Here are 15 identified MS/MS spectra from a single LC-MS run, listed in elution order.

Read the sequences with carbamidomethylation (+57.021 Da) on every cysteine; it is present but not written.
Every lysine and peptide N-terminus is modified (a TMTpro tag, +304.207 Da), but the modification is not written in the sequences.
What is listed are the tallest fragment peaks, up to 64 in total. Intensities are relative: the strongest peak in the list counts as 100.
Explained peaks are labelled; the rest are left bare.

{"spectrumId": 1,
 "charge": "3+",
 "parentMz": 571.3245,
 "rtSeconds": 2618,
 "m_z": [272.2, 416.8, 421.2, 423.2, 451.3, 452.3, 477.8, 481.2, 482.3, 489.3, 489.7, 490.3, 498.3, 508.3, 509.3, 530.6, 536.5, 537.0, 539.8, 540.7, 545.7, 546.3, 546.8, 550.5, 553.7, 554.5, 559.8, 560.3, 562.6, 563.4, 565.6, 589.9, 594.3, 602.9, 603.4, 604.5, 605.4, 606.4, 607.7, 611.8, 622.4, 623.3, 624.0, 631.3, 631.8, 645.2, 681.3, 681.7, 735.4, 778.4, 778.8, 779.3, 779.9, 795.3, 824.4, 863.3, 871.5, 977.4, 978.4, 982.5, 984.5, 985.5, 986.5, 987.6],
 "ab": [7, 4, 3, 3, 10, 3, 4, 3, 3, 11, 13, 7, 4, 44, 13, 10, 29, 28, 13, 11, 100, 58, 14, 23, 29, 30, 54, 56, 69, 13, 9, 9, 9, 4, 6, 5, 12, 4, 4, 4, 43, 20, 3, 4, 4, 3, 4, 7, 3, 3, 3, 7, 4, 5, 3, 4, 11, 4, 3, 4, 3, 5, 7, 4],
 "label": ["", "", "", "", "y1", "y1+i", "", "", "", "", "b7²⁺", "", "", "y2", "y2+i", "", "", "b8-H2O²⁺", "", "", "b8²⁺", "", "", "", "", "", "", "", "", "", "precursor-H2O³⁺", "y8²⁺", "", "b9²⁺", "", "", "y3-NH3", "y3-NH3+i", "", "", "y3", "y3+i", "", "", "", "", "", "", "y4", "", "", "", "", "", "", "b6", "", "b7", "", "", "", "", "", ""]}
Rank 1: TAGNTNNLNGK (strong)
Mods: only the fixed ones
Monoisotopic mass: 1710.9510 Da
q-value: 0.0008
Order not shown by the fragments: T1-G3, N4-N6

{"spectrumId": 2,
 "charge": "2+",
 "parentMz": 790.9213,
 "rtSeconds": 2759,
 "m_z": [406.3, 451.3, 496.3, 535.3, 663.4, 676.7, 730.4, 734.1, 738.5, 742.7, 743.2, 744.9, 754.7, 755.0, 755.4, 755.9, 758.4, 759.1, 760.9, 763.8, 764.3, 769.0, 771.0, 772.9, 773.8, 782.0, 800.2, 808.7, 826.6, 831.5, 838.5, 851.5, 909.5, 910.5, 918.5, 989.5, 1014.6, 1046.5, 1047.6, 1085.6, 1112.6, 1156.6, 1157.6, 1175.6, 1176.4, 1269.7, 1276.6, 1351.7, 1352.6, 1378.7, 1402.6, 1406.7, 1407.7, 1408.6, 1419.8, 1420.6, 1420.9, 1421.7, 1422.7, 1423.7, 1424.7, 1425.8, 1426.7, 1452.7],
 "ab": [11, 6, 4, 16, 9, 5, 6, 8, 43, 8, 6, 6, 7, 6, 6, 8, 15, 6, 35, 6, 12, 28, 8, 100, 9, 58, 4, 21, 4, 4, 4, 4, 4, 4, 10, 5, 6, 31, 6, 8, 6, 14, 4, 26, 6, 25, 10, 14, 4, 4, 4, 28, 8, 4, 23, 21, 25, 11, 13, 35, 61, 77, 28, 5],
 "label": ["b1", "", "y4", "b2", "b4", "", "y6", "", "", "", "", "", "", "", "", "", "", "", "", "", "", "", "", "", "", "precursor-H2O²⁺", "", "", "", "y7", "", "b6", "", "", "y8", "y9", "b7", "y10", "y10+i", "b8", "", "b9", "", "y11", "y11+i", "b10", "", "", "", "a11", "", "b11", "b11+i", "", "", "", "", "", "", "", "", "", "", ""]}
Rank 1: TEGASTYAALHR (very strong)
Mods: only the fixed ones
Monoisotopic mass: 1579.8279 Da
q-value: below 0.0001
Order not shown by the fragments: none

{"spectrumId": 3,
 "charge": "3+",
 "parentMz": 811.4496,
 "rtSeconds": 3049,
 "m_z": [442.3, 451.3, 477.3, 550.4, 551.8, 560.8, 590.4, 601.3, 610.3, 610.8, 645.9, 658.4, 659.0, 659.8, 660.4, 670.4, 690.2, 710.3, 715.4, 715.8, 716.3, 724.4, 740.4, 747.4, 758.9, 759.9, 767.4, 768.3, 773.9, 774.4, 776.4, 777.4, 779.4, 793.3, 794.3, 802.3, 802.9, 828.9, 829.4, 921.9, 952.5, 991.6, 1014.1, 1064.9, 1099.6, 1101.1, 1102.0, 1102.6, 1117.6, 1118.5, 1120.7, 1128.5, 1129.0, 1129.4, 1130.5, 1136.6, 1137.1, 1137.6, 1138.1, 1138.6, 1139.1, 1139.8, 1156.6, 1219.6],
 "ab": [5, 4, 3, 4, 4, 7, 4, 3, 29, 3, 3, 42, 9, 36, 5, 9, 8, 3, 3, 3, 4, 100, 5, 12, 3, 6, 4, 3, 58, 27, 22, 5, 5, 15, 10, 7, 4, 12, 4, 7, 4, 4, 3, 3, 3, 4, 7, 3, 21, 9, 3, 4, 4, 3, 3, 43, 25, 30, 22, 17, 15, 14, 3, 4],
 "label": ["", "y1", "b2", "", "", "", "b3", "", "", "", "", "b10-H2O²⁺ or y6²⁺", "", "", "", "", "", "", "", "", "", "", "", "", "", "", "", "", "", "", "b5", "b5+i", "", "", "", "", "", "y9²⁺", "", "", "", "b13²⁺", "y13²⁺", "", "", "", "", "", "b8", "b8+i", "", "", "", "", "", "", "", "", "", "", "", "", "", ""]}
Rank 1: TALGEPEDSESEKK (strong)
Mods: only the fixed ones
Monoisotopic mass: 2431.3264 Da
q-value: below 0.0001
Order not shown by the fragments: G4-E5, P6-D8, S9-K13

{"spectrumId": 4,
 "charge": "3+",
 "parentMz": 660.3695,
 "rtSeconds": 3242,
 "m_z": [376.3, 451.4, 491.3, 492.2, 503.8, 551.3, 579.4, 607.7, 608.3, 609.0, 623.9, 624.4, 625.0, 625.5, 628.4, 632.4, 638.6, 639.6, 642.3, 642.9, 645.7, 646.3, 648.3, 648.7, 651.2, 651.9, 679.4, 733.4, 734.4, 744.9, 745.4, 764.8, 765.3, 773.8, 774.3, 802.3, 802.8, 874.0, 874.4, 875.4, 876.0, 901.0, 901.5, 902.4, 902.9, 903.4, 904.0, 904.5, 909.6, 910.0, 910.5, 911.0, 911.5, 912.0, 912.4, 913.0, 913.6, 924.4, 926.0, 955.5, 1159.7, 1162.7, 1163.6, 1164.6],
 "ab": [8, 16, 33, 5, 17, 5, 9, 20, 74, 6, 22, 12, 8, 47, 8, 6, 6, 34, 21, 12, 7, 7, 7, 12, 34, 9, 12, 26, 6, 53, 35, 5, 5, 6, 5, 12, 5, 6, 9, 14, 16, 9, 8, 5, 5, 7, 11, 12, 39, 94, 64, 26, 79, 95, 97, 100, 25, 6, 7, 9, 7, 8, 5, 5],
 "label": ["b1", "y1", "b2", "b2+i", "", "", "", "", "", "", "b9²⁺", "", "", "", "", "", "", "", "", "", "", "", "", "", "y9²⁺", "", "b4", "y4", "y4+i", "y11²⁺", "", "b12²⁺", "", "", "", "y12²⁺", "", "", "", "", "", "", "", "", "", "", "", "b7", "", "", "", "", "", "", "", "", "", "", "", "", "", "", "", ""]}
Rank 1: ADTSPGAWRPANK (strong)
Mods: only the fixed ones
Monoisotopic mass: 1978.0882 Da
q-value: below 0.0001
Order not shown by the fragments: T3-S4, P5-A7, W8-R9, P10-N12

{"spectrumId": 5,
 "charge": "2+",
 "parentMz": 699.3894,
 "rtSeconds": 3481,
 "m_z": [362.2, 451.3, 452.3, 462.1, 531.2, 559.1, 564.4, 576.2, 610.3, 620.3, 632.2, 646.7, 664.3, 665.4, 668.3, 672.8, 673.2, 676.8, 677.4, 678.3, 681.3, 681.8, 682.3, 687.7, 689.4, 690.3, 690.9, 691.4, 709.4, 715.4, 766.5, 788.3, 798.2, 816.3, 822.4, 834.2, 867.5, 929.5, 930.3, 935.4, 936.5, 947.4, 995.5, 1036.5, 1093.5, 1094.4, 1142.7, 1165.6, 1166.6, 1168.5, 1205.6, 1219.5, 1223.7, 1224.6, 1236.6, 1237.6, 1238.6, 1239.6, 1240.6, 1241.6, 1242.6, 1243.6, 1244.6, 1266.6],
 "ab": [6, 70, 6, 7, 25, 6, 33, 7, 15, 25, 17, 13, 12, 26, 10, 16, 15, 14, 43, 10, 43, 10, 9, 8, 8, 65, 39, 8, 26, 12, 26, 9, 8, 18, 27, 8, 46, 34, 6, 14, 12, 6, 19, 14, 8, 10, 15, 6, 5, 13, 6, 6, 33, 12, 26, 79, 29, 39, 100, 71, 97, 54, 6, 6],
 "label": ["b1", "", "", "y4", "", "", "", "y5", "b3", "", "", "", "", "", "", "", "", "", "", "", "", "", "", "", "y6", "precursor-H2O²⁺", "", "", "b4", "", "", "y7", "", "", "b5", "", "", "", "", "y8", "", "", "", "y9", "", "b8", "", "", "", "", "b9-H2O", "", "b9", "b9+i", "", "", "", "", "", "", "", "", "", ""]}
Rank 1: GTFVINGTER (very strong)
Mods: only the fixed ones
Monoisotopic mass: 1396.7635 Da
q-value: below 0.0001
Order not shown by the fragments: G7-T8

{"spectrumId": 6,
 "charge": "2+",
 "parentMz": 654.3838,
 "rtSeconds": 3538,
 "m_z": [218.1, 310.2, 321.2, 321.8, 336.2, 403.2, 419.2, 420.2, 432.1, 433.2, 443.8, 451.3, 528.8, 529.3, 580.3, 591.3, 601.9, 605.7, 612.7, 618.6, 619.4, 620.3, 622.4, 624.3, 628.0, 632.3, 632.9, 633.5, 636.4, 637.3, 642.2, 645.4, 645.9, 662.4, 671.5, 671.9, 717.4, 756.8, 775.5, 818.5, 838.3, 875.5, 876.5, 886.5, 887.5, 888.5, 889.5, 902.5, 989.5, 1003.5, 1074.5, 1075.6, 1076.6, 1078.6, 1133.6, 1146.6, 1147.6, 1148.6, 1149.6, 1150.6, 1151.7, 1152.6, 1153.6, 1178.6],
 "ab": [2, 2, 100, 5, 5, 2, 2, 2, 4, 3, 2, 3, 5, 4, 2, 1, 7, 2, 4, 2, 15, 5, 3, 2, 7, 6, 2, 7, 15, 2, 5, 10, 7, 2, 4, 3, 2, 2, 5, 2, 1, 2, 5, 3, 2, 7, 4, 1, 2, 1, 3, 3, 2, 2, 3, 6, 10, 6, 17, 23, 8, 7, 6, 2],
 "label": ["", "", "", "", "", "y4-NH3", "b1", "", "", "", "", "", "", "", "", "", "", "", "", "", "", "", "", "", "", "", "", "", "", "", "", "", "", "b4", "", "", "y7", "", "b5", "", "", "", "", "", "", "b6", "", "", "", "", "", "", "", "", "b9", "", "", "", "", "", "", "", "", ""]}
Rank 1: NATALITGSR (strong)
Mods: only the fixed ones
Monoisotopic mass: 1306.7530 Da
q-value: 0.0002
Order not shown by the fragments: A2-T3, T7-S9

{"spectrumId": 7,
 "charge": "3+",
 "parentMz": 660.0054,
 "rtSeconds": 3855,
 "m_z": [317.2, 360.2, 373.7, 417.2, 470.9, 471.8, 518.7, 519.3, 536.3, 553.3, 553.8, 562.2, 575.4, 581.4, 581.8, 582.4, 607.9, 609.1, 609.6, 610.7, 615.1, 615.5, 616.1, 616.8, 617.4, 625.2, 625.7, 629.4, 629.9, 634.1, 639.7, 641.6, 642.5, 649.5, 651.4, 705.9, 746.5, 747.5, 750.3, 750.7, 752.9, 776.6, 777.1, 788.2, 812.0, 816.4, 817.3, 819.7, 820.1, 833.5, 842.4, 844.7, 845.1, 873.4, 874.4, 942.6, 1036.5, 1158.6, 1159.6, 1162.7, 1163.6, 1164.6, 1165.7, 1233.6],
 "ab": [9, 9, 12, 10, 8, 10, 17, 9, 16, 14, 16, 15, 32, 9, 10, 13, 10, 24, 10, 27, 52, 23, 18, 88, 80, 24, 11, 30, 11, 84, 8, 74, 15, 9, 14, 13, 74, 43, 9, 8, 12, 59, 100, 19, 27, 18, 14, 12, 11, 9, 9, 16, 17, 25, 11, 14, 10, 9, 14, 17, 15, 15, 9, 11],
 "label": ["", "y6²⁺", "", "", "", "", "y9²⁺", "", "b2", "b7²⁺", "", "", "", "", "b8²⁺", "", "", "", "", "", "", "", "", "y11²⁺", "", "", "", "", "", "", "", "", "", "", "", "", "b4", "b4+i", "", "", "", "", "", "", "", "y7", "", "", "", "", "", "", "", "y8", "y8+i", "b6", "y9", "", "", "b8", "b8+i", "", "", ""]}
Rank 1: CAPIPVYGPEGTEQR (strong)
Mods: only the fixed ones
Monoisotopic mass: 1976.9951 Da
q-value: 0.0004
Order not shown by the fragments: C1-A2, P3-I4, P5-V6, E10-R15

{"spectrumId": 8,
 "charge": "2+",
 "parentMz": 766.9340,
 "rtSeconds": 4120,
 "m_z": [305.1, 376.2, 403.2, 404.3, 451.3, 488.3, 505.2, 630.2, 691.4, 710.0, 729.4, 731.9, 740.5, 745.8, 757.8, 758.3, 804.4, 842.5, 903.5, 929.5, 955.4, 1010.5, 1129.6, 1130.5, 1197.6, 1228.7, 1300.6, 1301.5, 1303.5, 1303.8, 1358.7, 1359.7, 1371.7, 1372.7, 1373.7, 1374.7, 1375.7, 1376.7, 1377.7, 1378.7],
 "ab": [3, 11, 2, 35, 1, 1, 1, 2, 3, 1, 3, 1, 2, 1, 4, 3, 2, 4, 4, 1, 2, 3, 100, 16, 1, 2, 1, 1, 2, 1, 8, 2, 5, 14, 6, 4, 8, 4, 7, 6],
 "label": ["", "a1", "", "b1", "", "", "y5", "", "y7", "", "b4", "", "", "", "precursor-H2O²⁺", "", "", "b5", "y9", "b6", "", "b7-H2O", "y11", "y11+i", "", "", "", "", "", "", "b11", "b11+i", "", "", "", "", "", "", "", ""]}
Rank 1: VPEVISVGASDR (very strong)
Mods: only the fixed ones
Monoisotopic mass: 1531.8531 Da
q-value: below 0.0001
Order not shown by the fragments: P2-E3, G8-D11

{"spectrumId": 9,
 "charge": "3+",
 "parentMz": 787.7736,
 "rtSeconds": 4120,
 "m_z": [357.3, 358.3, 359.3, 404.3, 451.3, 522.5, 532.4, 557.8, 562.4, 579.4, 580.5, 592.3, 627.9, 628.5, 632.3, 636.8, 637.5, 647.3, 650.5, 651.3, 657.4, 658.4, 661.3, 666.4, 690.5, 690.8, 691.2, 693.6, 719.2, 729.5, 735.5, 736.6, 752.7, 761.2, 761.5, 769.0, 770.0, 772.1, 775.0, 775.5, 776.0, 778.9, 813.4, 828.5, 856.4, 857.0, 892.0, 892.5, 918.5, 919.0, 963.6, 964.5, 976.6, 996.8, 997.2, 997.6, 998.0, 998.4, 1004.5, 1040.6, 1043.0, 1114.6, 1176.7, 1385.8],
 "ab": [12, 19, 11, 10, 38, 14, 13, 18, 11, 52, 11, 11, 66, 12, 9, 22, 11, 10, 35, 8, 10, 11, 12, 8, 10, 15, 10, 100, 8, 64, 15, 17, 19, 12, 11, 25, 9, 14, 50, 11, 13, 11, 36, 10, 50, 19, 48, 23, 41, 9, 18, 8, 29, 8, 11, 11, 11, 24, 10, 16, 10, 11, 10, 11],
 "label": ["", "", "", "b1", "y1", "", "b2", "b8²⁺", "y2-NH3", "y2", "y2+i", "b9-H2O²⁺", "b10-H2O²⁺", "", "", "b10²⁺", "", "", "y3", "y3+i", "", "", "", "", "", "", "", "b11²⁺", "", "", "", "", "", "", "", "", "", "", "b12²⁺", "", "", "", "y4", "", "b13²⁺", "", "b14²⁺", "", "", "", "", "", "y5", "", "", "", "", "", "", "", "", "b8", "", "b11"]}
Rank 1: VQPSQQAASAIYYAQK (very strong)
Mods: only the fixed ones
Monoisotopic mass: 2360.2985 Da
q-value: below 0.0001
Order not shown by the fragments: P3-A8, S9-A10

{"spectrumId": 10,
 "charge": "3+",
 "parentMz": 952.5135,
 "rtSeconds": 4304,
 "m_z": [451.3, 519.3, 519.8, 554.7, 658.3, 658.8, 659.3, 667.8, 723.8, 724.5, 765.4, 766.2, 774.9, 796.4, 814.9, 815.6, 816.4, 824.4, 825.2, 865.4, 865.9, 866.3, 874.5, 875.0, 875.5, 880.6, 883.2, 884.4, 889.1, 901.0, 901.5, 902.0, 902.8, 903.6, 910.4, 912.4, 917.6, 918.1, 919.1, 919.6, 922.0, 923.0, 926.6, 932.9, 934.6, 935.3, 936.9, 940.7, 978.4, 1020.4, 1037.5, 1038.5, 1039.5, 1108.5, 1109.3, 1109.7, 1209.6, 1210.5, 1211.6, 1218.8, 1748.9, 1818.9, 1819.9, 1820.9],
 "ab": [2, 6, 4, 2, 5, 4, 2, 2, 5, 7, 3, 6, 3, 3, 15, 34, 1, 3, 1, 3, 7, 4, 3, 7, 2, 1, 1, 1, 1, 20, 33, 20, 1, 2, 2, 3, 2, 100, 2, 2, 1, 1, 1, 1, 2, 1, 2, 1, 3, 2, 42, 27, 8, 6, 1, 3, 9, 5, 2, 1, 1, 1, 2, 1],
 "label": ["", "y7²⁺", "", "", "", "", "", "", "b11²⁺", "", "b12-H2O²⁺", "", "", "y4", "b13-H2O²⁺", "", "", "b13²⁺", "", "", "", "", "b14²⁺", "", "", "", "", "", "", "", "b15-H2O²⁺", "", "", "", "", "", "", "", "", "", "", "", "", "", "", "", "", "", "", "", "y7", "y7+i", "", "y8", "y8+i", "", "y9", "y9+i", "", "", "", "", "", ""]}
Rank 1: VSCTPGQVTVITVTAPGSNCAK (strong)
Mods: only the fixed ones
Monoisotopic mass: 2854.5178 Da
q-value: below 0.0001
Order not shown by the fragments: V1-I11, T12-V13, P16-S18, N19-K22

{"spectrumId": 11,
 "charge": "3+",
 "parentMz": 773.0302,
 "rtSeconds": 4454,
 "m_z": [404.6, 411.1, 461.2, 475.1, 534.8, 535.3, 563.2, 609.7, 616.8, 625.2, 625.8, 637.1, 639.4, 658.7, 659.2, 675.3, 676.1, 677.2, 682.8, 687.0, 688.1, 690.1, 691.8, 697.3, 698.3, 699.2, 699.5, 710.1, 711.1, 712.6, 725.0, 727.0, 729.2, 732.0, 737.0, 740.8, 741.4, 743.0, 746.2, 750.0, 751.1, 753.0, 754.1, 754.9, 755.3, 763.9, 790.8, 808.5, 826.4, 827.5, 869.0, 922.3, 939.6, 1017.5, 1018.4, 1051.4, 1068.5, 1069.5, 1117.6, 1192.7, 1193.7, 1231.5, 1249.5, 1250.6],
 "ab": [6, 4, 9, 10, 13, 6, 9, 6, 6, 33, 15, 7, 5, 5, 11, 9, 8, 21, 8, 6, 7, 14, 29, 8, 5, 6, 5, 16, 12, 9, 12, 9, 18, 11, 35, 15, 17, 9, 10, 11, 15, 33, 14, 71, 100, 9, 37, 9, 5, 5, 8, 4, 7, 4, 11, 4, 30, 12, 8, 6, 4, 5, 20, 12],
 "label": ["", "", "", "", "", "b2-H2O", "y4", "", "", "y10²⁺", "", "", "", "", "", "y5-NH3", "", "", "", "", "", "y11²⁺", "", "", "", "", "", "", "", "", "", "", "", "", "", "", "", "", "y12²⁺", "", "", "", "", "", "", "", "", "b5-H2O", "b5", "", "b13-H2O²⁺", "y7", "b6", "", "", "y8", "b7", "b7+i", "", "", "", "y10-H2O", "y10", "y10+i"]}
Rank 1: TFGESLEPTEETESDWR (strong)
Mods: only the fixed ones
Monoisotopic mass: 2316.0718 Da
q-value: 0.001
Order not shown by the fragments: T1-S5, P8-T9, E11-E13, S14-R17

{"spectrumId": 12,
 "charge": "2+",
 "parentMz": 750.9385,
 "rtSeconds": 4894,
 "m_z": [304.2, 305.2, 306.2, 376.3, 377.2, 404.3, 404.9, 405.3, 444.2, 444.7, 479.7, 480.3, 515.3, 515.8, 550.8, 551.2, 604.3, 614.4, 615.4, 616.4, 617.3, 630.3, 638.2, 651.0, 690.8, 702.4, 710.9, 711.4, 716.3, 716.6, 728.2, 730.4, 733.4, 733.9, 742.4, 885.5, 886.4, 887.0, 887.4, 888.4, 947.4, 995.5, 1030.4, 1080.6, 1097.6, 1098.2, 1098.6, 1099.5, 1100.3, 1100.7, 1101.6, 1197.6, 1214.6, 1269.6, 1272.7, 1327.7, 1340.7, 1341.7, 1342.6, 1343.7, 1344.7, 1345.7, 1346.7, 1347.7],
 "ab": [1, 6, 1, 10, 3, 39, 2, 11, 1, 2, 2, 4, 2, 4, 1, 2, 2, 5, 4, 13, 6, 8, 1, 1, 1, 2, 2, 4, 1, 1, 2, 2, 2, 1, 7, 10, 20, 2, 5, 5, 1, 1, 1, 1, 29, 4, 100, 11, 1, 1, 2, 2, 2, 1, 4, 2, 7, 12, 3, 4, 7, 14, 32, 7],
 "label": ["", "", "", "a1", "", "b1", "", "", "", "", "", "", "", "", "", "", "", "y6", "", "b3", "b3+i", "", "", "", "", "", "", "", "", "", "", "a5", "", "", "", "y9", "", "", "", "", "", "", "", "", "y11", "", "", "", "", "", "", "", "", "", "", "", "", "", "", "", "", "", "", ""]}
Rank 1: VPDAAEAAALLR (strong)
Mods: only the fixed ones
Monoisotopic mass: 1499.8632 Da
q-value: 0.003
Order not shown by the fragments: P2-D3, A4-E6, A7-R12

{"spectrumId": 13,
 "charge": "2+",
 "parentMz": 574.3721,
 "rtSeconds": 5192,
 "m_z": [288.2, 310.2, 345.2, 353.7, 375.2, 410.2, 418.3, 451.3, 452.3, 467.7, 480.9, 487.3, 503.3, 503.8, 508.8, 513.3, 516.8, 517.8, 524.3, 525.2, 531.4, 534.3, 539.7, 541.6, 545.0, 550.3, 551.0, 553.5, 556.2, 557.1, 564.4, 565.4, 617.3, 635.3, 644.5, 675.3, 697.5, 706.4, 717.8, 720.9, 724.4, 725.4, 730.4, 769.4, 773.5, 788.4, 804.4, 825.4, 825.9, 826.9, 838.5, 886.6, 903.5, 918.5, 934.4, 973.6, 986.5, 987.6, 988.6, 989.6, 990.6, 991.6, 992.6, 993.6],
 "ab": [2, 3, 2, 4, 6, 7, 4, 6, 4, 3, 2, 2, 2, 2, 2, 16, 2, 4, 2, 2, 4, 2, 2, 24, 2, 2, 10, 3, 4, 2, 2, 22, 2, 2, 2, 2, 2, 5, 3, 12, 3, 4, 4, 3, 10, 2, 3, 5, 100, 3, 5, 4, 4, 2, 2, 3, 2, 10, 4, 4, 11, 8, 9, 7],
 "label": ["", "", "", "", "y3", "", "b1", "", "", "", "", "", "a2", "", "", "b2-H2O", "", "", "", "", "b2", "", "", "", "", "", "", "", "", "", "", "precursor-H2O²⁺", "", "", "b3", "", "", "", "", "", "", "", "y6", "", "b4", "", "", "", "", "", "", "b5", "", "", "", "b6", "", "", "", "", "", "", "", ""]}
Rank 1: LLLELSR (very strong)
Mods: only the fixed ones
Monoisotopic mass: 1146.7297 Da
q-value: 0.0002
Order not shown by the fragments: none

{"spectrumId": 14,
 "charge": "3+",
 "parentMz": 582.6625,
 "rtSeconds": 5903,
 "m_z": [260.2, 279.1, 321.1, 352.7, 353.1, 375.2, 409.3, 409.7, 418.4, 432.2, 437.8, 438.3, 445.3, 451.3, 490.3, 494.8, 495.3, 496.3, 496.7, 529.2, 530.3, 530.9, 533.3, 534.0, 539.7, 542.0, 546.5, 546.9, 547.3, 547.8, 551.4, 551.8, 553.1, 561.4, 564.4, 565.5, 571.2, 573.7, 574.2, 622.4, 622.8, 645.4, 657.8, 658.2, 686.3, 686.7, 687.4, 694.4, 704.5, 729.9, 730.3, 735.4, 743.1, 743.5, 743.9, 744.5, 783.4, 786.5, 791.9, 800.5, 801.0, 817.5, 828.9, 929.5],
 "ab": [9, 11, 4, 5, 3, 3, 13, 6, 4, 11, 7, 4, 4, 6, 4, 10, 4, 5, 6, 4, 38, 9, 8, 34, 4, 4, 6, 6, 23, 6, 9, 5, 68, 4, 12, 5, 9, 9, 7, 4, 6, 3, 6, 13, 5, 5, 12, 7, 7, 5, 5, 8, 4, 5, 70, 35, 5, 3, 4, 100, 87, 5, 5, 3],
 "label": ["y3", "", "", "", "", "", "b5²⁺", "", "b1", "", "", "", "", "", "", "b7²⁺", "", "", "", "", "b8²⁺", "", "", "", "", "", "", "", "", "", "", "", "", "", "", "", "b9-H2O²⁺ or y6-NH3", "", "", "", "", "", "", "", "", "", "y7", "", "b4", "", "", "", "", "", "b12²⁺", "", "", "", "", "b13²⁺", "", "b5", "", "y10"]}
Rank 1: ISQAIGNAVNDVIGA (strong)
Mods: only the fixed ones
Monoisotopic mass: 1744.9644 Da
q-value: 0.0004
Order not shown by the fragments: S2-A4, G6-N7, V9-V12, G14-A15

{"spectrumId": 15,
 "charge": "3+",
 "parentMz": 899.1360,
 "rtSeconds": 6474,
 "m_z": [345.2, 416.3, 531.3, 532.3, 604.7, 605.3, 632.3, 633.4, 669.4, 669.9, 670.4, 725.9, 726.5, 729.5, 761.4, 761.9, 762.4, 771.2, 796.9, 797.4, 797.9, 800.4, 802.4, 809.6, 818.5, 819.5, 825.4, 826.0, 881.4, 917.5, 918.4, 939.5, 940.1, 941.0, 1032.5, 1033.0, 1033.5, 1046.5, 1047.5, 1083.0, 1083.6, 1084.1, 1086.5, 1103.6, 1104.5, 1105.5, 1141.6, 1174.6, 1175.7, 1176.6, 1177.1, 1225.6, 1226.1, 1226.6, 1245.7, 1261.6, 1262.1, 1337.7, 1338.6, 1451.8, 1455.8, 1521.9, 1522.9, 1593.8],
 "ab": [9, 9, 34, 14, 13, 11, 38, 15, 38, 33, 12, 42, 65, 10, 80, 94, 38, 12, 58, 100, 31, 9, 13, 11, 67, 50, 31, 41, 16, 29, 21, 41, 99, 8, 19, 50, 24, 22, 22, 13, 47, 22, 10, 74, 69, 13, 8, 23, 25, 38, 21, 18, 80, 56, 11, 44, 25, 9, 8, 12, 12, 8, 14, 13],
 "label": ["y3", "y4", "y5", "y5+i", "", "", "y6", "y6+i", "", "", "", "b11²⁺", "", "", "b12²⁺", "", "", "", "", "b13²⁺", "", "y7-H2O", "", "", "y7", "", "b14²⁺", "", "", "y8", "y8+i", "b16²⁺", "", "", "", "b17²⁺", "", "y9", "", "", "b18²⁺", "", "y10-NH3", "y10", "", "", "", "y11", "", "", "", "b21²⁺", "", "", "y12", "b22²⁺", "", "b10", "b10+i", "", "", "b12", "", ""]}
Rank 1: GFALDGTELELAAGEVWTDAVAR (strong)
Mods: only the fixed ones
Monoisotopic mass: 2694.3826 Da
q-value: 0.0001
Order not shown by the fragments: G1-E10

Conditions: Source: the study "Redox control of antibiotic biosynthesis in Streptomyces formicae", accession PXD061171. The specimen is from Streptomyces formicae. Sample details: material: whole-cell biomass; medium: SFM agar; time: 5 days growth. Proteins were digested with trypsin. Acquisition details: instrument Orbitrap Eclipse, fragmentation CID. MS2 resolution: low (0.5 m/z tolerance).